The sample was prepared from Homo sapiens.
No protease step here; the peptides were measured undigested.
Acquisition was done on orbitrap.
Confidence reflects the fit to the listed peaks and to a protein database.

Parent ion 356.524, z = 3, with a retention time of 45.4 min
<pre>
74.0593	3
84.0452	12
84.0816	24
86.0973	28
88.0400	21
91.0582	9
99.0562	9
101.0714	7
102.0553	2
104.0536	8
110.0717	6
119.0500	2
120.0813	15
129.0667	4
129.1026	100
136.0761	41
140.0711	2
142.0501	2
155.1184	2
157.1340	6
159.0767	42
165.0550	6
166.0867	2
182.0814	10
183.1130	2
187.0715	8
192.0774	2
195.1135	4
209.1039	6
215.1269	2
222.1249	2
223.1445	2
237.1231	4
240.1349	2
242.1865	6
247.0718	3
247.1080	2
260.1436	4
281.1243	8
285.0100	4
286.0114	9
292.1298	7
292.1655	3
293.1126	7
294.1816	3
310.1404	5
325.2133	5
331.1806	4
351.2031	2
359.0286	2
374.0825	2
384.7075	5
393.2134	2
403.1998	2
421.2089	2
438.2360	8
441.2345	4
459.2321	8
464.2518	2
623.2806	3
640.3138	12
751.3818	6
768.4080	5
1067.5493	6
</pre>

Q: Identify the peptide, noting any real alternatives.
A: DALKAMKQY
Reliability: very high

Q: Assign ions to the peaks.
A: Q-NH3 immonium (84.0452) | K-NH3 immonium (84.0816) | L/I immonium (86.0973) | a1 (88.0400) | Q immonium (101.0714) | M immonium (104.0536) | Y immonium (136.0761) | a2 (159.0767) | y1 (182.0814) | b2 (187.0715) | y2-H2O (292.1298) | y2-NH3 (293.1126) | y2 (310.1404) | int(KAM) (331.1806) | y6++ (384.7075) | y3-NH3 (421.2089) | y3 (438.2360) | y5-NH3 (623.2806) | y5 (640.3138) | y6-NH3 (751.3818) | y6 (768.4080) | p (1067.5493)

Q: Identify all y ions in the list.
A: y1, y2, y3, y5 and y6.